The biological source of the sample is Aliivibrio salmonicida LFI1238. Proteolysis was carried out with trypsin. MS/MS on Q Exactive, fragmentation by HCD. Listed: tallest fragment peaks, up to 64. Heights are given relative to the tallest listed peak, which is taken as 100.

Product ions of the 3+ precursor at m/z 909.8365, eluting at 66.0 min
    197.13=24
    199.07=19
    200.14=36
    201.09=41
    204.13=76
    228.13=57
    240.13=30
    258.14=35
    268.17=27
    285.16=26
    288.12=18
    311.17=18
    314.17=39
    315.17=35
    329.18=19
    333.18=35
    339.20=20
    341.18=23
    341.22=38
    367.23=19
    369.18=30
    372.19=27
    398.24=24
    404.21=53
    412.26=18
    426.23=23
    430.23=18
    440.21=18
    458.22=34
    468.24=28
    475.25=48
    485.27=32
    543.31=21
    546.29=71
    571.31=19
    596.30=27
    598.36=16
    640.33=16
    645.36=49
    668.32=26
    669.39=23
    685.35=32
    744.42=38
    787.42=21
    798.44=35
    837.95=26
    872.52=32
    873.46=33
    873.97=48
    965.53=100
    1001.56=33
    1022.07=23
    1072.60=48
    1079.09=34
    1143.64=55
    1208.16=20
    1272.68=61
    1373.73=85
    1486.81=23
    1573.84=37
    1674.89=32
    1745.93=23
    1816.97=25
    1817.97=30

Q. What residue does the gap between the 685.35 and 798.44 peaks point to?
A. Observed difference: 113.09. Matching residue: leucine or isoleucine (L/I). Residue mass: 113.08.

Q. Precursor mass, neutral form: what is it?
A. Result 2726.488 Da; calc: (m/z − 1.00728) × 3.

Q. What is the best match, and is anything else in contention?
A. LAESGLNIIAATSLTEAAEKVVAAAEGK
Probability correct: 90%

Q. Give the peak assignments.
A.
200.14	internal LN-CO
201.09	internal AE
204.13	y2
228.13	internal LN
240.13	internal EK-H2O
258.14	internal EK
285.16	internal GLN
288.12	internal AES
311.17	internal AEK-H2O
314.17	b3
315.17	y3-H2O
329.18	internal AEK
333.18	y3
341.22	internal LNI
372.19	internal SGLN
398.24	internal GLNI
404.21	y4
412.26	internal NIIA
430.23	a5
440.21	b5-H2O
458.22	b5
475.25	y5
543.31	a6
546.29	y6
571.31	b6
645.36	y7
668.32	b7-NH3
685.35	b7
744.42	y8
787.42	y16 2+
798.44	b8
837.95	y17 2+
872.52	y9
965.53	y20 2+
1001.56	y10
1022.07	y21 2+
1072.60	y11
1079.09	y22 2+
1143.64	y12
1272.68	y13
1373.73	y14
1486.81	y15
1573.84	y16
1674.89	y17
1745.93	y18
1816.97	y19
1817.97	y19 M+1

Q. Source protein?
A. Succinate--CoA ligase [ADP-forming] subunit beta (sucC, B6EHV6), residues 361 to 388.

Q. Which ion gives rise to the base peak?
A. At m/z 965.53 the ion is y20 2+, which denotes the last 20 residues (IAATSLTEAAEKVVAAAEGK), charge 2+.